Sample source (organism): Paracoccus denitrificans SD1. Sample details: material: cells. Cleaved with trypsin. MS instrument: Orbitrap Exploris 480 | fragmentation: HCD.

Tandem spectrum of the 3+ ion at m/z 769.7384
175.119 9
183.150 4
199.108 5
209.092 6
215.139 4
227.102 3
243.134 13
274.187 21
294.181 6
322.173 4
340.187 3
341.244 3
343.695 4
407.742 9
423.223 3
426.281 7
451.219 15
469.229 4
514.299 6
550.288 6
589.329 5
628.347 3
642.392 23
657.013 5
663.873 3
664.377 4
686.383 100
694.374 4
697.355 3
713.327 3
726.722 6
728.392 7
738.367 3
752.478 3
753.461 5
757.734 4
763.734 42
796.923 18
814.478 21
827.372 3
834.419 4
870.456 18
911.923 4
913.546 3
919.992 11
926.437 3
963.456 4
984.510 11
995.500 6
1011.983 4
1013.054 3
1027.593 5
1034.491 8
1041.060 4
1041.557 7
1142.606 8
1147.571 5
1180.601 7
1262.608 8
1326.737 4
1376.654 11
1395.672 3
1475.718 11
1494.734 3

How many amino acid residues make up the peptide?
20 residues.

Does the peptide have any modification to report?
The answer is no.

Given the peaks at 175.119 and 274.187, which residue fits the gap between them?
The interval measures 99.068 and matches valine (V), residue mass 99.068.

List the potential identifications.
EPIEVFHEALDNVKPSVEVR
Assignment confidence: 99%
Other contenders: none close

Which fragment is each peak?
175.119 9 y1
183.150 4 unassigned
199.108 5 a2
209.092 6 b2-H2O
215.139 4 internal IE-CO
227.102 3 b2
243.134 13 internal IE
274.187 21 y2
294.181 6 unassigned
322.173 4 b3-H2O
340.187 3 b3
341.244 3 unassigned
343.695 4 y6++
407.742 9 y7++
423.223 3 unassigned
426.281 7 unassigned
451.219 15 b4-H2O
469.229 4 b4
514.299 6 y9++
550.288 6 b5-H2O
589.329 5 y5
628.347 3 y11++
642.392 23 unassigned
657.013 5 unassigned
663.873 3 y12++
664.377 4 y12++ isotope
686.383 100 y6
694.374 4 y18+++
697.355 3 b6-H2O
713.327 3 unassigned
726.722 6 y19+++
728.392 7 y13++
738.367 3 b13-H2O++
752.478 3 unassigned
753.461 5 unassigned
757.734 4 unassigned
763.734 42 precursor-H2O+++
796.923 18 y14++
814.478 21 y7
827.372 3 unassigned
834.419 4 b7-H2O
870.456 18 y15++
911.923 4 unassigned
913.546 3 y8
919.992 11 y16++
926.437 3 unassigned
963.456 4 b8-H2O
984.510 11 y17++
995.500 6 unassigned
1011.983 4 unassigned
1013.054 3 unassigned
1027.593 5 y9
1034.491 8 b9-H2O
1041.060 4 y18++
1041.557 7 y18++ isotope
1142.606 8 y10
1147.571 5 b10-H2O
1180.601 7 unassigned
1262.608 8 b11-H2O
1326.737 4 y12
1376.654 11 b12-H2O
1395.672 3 unassigned
1475.718 11 b13-H2O
1494.734 3 unassigned